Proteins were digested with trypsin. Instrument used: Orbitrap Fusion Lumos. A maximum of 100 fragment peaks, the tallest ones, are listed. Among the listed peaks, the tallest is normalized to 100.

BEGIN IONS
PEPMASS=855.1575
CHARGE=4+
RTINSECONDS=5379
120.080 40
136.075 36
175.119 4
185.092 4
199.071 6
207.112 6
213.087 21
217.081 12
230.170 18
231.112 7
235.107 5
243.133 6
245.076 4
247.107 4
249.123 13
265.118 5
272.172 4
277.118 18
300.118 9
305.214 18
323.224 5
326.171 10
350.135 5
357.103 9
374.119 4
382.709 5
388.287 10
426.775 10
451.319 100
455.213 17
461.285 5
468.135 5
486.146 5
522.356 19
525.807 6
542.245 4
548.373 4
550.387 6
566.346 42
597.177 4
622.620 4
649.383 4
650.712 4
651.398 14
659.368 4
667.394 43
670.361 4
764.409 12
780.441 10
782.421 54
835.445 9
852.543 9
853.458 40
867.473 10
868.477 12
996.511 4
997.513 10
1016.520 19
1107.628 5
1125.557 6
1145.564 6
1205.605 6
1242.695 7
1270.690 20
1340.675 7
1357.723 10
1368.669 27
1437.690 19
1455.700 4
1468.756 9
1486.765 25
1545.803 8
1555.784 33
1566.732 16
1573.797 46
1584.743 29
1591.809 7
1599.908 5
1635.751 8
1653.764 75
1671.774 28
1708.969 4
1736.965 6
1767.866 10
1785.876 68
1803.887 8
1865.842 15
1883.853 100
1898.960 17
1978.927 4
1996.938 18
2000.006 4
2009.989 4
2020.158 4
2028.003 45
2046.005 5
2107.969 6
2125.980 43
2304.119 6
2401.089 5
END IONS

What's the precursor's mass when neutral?
With 1.00728 as the proton mass, (m/z − 1.00728) × 4 = 3416.601 Da.

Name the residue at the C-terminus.
Lysine, i.e. K.

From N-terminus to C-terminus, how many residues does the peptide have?
It contains 21 residues.

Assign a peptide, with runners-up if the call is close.
(+304.21)-K(+304.21)DS(+79.97)EGYSESPDLEFEYADTDK(+304.21), 99%

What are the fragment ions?
451.32,y1
1883.85,b11
1653.76,b9-H2O
1785.88,b11-H3PO4
782.42,y4
1573.80,b9-H3PO4
2028.00,b13-H3PO4
667.39,y3
2125.98,b13
566.35,y2
853.46,y5
120.08,immonium F
136.08,immonium Y
1584.74,b8
1671.77,b9
1368.67,b6
1486.77,b8-H3PO4
213.09,internal PD
1270.69,b6-H3PO4
1016.52,y6
1437.69,b7-H2O
1996.94,b12
305.21,cleaved tag
277.12,internal EF
455.21,internal PDLE
1898.96,b12-H3PO4
1566.73,b8-H2O
1865.84,b11-H2O
249.12,internal EF-CO
764.41,y4-H2O
217.08,internal SE
326.17,internal PDL
426.78,b2 2+
1357.72,b7-H3PO4
835.45,y5-H2O
852.54,b2
300.12,internal SPD
1340.68,a6
1205.61,b5
207.11,internal YA-CO
2107.97,b13-H2O
525.81,b4-H3PO4 2+
2304.12,b15-H3PO4
199.07,internal SE-H2O
1145.56,y7
243.13,internal LE
1107.63,b5-H3PO4
461.29,b3-H3PO4 2+
235.11,internal YA
382.71,y4-H2O 2+
350.14,internal EGY
1455.70,b7
1978.93,b12-H2O
185.09,internal SP
649.38,y3-H2O

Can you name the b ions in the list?
b2, b5, b6, b7, b8, b9, b11, b12 and b13.

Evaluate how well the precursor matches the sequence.
Compared with the calculated m/z (855.1574), the error amounts to +0.1 ppm.

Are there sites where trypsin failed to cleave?
Uncut after K1; total 1.